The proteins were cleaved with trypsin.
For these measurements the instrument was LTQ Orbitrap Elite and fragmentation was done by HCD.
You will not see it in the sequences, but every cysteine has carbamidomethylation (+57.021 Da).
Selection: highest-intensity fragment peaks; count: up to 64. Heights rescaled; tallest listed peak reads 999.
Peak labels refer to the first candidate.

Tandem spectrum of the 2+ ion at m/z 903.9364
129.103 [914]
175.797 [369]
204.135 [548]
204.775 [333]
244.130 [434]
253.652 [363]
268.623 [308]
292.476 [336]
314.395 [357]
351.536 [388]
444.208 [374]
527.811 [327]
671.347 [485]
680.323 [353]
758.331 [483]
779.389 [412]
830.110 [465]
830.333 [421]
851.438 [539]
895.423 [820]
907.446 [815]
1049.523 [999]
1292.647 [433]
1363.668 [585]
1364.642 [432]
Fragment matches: 204.135 (y2 +GK), 680.323 (y6), 779.389 (y7 +V), 907.446 (y9 +GA), 1049.523 (y11 +AA), 444.208 (b4), 758.331 (b7 +ANE), 129.103 (y1-H2O), 895.423 (parent-NH3^2+), 244.130 (int(DK))
Best match: AEDKANEAAGAVEEAFGK [90%]
PTMs: none
Elemental formula: C76H119N21O30
Precursor error: +8.3 ppm
Share of listed intensity explained: 50%
Bonds covered: 6 of 17
Measured neutral mass: 1805.858 Da